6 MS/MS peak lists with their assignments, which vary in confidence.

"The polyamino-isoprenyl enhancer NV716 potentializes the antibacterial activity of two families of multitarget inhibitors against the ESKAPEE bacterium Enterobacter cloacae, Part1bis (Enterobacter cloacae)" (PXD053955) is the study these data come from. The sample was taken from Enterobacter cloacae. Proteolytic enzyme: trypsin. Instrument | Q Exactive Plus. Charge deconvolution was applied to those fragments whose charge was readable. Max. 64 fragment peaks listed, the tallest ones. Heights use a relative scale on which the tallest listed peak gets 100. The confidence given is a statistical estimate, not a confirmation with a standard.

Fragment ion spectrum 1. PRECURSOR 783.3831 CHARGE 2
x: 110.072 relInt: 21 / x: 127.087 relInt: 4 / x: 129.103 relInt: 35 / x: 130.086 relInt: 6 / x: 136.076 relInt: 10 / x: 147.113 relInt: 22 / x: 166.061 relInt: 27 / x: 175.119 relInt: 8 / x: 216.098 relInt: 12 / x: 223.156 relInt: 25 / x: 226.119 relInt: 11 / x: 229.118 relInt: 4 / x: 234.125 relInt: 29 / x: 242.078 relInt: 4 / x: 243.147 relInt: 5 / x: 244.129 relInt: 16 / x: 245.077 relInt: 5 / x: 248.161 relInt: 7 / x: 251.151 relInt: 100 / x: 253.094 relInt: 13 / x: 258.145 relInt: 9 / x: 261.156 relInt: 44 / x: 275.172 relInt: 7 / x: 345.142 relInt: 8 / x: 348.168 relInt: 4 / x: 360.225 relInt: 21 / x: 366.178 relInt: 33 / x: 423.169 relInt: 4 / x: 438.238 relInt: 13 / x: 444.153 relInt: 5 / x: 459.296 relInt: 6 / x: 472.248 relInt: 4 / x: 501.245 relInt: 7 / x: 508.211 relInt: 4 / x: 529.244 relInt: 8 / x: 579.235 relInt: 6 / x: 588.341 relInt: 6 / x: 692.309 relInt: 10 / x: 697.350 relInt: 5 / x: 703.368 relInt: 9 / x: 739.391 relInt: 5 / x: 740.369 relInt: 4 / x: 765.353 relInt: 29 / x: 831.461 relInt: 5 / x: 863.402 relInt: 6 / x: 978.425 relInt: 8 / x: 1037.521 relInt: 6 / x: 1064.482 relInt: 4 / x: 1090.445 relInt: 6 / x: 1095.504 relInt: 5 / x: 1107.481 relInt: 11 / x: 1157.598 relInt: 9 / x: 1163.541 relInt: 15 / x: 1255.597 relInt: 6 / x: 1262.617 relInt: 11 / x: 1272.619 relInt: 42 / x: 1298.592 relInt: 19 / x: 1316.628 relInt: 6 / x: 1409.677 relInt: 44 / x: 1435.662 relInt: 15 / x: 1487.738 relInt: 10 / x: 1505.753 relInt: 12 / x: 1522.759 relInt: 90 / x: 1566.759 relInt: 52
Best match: LHDYYK(carb)DEVVNK
Confidence: 90%
Fragment ions:
imm(H) 110.072
y1-H2O 129.103
y1-NH3 130.086
imm(Y) 136.076
y1 147.113
a2 223.156
internal-EV 229.118
y2-H2O 243.147
y2-NH3 244.129
internal-DE 245.077
b2 251.151
internal-HD 253.094
y2 261.156
b3-H2O 348.168
y3 360.225
b3 366.178
y4 459.296
a4 501.245
b4 529.244
y5 588.341
b5 692.309
y6 703.368
b6 863.402
b7 978.425
y8 1037.521
b8-NH3 1090.445
b8 1107.481
y10-NH3 1298.592
y11-NH3 1435.662

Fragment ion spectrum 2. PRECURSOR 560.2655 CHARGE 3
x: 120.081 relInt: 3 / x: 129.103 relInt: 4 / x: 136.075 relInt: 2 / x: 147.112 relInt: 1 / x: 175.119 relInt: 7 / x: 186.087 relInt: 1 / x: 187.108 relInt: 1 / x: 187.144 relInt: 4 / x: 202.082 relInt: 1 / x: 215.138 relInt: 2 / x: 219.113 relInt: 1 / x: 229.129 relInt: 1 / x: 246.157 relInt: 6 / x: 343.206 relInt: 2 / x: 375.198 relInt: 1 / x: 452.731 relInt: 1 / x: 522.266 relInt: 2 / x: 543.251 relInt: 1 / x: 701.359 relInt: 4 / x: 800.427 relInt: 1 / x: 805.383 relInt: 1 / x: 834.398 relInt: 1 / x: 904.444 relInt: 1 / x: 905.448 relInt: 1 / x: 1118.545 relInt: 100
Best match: YHYEQSAVTT(fo)QPAR
Confidence: 20%
Also possible: YHYEQSAVT(fo)TQPAR (20%); something else (60%)
Same sequence; the site is what is uncertain.
Fragment ions (top candidate):
imm(Y) 136.075
y1 175.119
y2-NH3 229.129
y2 246.157
y3 343.206
y6 701.359
y7 800.427

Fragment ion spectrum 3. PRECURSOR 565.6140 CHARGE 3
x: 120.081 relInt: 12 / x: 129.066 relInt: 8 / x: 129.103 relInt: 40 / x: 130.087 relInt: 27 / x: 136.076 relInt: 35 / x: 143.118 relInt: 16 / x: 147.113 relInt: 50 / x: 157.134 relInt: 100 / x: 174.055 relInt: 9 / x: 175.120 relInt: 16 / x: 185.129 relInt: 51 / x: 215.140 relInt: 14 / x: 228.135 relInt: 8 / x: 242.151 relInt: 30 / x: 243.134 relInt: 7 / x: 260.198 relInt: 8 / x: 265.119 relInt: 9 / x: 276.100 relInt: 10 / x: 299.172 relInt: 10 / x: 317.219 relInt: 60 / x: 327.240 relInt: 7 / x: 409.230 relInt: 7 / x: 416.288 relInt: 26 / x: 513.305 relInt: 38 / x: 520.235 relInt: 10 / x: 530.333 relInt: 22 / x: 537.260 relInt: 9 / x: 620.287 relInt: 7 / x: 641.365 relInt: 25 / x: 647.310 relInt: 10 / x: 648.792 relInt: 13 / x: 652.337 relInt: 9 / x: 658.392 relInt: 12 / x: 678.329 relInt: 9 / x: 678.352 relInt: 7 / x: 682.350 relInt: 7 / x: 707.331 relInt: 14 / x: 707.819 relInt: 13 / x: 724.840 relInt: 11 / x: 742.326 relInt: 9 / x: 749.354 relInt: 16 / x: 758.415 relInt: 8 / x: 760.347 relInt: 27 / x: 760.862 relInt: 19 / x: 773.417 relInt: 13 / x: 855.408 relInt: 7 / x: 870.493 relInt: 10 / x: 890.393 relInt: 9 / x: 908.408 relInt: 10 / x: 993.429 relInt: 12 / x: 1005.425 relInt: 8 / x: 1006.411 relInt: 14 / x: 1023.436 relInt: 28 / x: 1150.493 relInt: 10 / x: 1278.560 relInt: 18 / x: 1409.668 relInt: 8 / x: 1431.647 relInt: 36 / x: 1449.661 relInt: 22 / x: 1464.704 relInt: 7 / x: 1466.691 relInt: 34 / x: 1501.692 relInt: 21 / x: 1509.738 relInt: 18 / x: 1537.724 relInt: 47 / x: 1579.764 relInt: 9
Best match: LAGLTAQNEDQNVGIK and an aluminium ion in place of three protons (+23.958 Da), position not fixed by the fragments
Confidence: 90%
Fragment ions:
internal-AG 129.066
y1-H2O 129.103
y1-NH3 130.087
y1 147.113
a2 157.134
b2 185.129
internal-LT 215.140
b3 242.151
y2 260.198
y3 317.219
y4 416.288
y5-NH3 513.305
y5 530.333
y11(2+) 620.287
y6-NH3 641.365
y6 658.392
y7 773.417
y8-H2O 908.408
y9-NH3 1023.436

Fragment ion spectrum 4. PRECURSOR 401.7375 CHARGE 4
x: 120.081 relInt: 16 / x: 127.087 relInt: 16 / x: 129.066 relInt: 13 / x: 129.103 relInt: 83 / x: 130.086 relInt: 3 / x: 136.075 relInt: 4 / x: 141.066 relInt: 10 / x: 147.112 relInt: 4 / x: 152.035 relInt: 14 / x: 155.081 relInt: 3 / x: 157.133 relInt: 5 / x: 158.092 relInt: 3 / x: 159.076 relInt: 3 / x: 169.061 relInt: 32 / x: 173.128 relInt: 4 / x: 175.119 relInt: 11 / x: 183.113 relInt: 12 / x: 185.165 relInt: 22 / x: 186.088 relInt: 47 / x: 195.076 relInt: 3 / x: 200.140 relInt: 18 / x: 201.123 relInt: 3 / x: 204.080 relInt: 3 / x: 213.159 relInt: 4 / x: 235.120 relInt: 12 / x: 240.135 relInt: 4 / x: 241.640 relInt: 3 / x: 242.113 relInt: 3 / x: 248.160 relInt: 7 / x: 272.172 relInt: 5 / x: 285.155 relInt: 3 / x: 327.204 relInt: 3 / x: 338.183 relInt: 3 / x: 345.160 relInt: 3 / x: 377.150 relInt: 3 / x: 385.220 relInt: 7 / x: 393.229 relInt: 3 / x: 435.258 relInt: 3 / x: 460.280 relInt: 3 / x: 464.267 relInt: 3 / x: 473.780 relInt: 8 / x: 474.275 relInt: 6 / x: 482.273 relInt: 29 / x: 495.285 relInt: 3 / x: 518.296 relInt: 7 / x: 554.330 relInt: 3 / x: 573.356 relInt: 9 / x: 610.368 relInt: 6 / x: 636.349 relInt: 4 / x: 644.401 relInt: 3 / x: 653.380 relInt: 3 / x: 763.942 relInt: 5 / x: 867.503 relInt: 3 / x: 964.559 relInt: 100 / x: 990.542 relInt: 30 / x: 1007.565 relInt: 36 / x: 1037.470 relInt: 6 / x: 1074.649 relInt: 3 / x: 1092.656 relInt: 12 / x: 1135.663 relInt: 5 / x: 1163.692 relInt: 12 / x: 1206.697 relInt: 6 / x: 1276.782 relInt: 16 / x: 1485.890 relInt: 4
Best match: GQVLAK(carb)PGSIKPHTK
Confidence: 75%
Also possible: GQVLAKPGSIK(carb)PHTK (5%); something else (20%)
Same sequence; the site is what is uncertain.
Fragment ions (top candidate):
y1-H2O 129.103
y1-NH3 130.086
y1 147.112
a2 158.092
b2-NH3 169.061
b2 186.088
y4(2+) 241.640
internal-PGS 242.113
y2 248.160
b3 285.155
y3 385.220
y4-H2O 464.267
y9-H2O(2+) 473.780
y9-NH3(2+) 474.275
y4 482.273
y5 610.368
y8 867.503
y9 964.559
y10 1135.663
y11 1206.697

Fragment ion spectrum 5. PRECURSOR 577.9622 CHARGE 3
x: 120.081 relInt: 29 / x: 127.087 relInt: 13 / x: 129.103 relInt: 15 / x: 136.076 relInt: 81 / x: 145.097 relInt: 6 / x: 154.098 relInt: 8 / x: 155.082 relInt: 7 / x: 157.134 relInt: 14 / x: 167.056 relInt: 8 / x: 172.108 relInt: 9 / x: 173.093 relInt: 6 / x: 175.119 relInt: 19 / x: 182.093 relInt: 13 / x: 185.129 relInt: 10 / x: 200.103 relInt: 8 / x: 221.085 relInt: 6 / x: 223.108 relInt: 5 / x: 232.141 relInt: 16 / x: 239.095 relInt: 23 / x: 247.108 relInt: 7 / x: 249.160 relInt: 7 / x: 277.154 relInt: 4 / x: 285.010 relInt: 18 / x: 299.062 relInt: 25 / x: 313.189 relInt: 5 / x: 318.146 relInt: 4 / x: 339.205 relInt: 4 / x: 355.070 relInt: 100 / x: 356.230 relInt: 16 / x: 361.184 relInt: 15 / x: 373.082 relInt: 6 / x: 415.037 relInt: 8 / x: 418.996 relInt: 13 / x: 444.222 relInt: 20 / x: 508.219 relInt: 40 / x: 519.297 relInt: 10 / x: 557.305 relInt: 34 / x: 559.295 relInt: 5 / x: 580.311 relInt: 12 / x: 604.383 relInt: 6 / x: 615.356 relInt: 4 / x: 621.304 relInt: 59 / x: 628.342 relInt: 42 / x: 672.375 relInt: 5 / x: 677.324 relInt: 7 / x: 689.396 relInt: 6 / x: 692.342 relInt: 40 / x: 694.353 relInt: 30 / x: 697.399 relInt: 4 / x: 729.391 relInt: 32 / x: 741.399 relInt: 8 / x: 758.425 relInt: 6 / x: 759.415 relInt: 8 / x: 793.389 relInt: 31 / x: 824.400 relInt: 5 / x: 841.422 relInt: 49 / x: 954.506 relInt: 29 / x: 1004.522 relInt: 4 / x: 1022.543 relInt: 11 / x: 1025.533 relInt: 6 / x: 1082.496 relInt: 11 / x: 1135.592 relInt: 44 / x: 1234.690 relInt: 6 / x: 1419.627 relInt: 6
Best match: LAK(carb)YIGSYTALM(ox)EGR
Confidence: 90%
Fragment ions:
imm(Y) 136.076
a2 157.134
y1 175.119
b2 185.129
y2 232.141
b3-NH3 339.205
b3 356.230
y3 361.184
y4-CH4SO 444.222
y4 508.219
b4 519.297
y5-CH4SO 557.305
b5-NH3 615.356
y5 621.304
y6-CH4SO 628.342
b6-NH3 672.375
b6 689.396
y6 692.342
y7-CH4SO 729.391
b7-H2O 758.425
y7 793.389
y10-H2O 1082.496

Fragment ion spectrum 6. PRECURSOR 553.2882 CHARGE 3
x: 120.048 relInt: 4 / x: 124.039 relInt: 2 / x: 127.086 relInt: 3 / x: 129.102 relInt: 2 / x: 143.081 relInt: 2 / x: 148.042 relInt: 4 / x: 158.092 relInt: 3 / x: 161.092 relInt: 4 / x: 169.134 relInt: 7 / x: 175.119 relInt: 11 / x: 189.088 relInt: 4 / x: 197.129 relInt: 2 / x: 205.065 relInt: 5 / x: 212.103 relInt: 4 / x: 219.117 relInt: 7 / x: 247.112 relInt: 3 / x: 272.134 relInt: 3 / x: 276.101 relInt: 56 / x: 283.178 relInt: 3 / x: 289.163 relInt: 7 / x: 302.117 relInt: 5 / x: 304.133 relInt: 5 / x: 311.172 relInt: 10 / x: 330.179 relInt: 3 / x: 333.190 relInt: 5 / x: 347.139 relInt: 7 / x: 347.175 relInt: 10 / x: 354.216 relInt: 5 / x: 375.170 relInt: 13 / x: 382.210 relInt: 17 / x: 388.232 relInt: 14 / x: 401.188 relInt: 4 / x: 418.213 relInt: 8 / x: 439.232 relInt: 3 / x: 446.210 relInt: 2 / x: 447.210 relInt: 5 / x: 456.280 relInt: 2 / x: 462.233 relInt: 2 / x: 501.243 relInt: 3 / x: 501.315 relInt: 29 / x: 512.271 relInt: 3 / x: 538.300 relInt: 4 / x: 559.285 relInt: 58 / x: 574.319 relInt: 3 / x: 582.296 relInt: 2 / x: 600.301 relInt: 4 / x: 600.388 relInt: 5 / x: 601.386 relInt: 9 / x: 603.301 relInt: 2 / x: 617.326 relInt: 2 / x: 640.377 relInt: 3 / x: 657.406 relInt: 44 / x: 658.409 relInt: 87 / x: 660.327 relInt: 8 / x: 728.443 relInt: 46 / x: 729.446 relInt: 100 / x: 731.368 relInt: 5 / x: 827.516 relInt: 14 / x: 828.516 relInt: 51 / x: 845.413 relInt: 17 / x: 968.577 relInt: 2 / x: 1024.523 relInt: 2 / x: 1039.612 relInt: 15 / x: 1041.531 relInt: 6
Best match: TSTGK(carb)VPVNATPESAR
Confidence: 70%
Also possible: (carb)-TSTGKVPVNATPESAR (15%); something else (15%)
Same sequence; the site is what is uncertain.
Fragment ions (top candidate):
y1-NH3 158.092
a2 161.092
y1 175.119
b2 189.088
y3 333.190
y4 462.233
y10-H2O(2+) 512.271
y5 559.285
b6-NH3 600.301
b6 617.326
y6 660.327
y7 731.368
y8 845.413
y10 1041.531